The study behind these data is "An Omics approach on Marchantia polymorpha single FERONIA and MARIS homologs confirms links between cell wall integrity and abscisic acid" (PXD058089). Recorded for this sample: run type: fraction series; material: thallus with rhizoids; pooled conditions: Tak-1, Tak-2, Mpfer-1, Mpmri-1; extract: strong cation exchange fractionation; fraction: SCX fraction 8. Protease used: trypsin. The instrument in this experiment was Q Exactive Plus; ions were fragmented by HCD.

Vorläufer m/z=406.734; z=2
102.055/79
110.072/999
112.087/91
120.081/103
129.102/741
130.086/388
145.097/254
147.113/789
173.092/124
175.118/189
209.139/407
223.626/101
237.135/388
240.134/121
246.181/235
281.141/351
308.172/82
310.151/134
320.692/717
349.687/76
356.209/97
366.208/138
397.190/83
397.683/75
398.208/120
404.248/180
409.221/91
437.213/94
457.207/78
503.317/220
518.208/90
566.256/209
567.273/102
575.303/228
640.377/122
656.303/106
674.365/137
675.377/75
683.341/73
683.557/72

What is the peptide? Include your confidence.
TAHVASVK
Match probability: 0.99

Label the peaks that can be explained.
imm(H) 110.072 | y1-H2O 129.102 | y1-NH3 130.086 | a2 145.097 | y1 147.113 | b2 173.092 | HV-CO internal 209.139 | HV internal 237.135 | y2 246.181 | AHV internal 308.172 | b3 310.151 | y6^2+ 320.692 | y7^2+ 356.209 | y4 404.248 | b4 409.221 | y5 503.317 | y6 640.377

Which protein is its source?
Nudix hydrolase domain-containing protein (AXG93_4324s1400, A0A176W185), residues 380 to 387.

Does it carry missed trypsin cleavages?
No missed sites.

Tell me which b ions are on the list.
b2, b3 and b4.

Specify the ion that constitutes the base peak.
The ion at m/z 110.072 is imm(H), corresponding to the immonium ion of histidine.